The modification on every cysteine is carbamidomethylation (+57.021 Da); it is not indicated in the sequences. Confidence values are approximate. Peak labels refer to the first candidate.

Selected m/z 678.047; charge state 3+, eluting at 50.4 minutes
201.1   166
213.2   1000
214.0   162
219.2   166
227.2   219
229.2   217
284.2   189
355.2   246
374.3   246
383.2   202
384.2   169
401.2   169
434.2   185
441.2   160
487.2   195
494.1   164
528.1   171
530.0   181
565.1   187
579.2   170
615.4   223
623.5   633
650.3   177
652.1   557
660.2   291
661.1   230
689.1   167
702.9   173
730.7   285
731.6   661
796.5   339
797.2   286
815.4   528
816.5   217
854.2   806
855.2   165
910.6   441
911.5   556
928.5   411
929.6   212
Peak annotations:
- 213.2: b_2
- 374.3: y_3
- 441.2: b_4
- 487.2: y_4
- 615.4: y_5
- 623.5: y_11 2+
- 652.1: y_12 2+
- 796.5: y_15 2+
- 815.4: y_7
- 816.5: y_7 isotope
- 854.2: y_16 2+
- 910.6: y_17 2+
- 928.5: y_8
Putative peptide: VIIDMGTGPGYLSIQLAKR
ID confidence: 0.99
Modifications: none; Bonds covered: 10 of 18; From protein: Uncharacterized protein YxbB (yxbB, P46326); Precursor neutral mass: 2031.119 Da; Stretches of unproven order: V1-I2, M5-T7, P9-Y11, S13-I14, A17-R19

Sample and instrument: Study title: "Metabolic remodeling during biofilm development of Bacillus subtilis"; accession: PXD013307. Origin (species): Bacillus subtilis subsp. subtilis NCIB 3610 = ATCC 6051 = DSM 10. Sample details: strain: NCIB 3610; material: pellicle biofilm cells; time: 32 h. Proteins were digested with trypsin. Ion dissociation was performed by HCD. Fragment tolerance: 0.5 m/z.